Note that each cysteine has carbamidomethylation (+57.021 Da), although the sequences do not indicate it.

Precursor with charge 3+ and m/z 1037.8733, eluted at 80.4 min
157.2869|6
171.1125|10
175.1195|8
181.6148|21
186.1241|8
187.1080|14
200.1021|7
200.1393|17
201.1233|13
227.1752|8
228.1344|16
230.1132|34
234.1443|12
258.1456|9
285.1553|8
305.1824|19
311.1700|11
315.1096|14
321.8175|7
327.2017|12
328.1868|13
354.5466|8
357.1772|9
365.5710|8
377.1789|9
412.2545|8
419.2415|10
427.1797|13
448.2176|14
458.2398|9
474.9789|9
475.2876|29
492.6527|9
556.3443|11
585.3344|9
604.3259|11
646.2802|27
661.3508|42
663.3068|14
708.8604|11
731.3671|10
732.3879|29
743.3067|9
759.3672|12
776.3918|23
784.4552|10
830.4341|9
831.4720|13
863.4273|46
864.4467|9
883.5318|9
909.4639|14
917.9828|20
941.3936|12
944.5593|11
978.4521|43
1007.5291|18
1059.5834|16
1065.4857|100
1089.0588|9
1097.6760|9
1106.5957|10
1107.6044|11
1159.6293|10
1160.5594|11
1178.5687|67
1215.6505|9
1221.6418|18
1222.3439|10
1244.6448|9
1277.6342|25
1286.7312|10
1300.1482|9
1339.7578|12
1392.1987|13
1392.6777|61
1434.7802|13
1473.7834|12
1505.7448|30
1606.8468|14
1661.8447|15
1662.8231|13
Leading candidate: LGYNTNIFQGKTLGVIDVLSDMAGEGLASK 99%
Modifications: none | Elemental formula: C137H223N35O45S | Error: +0.7 ppm | Bonds covered: 18 of 29 | Precursor neutral mass: 3110.598 Da
Peak assignments: y2+ at 234.14 | y3+ at 305.18 | y5+ at 475.29 | y6+ at 604.33 | y7+ at 661.35 | y8+ at 732.39 | y9+ at 863.43 | y10+ at 978.45 | y11+ at 1065.49 | y12+ at 1178.57 | y13+ at 1277.63 | y14+ at 1392.68 | y15+ at 1505.74 | y17+ at 1661.84 | b2+ at 171.11 | b4+ at 448.22 | b6+ at 663.31 | b7+ at 776.39 | b15+ at 1606.85 | b17++ at 917.98 | y4-NH3++ at 201.12 | y12-H2O+ at 1160.56 | b6-NH3+ at 646.28 | b7-NH3+ at 759.37 | b17-NH3++ at 909.46 | int. GK at 186.12 | int. NI-CO at 200.14 | int. NI at 228.13 | int. VID at 328.19 | int. GEGL at 357.18

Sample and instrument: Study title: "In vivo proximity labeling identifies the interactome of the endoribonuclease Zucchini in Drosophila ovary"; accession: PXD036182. Organism: Drosophila melanogaster. Recorded for this sample: material: ovary; genotype: transgenic Zucchini-TurboID; treatment: bait: Zucchini-TurboID; extract: streptavidin-enriched biotinylated peptides. The digestion used trypsin. Spectra were recorded on Orbitrap Eclipse using HCD fragmentation.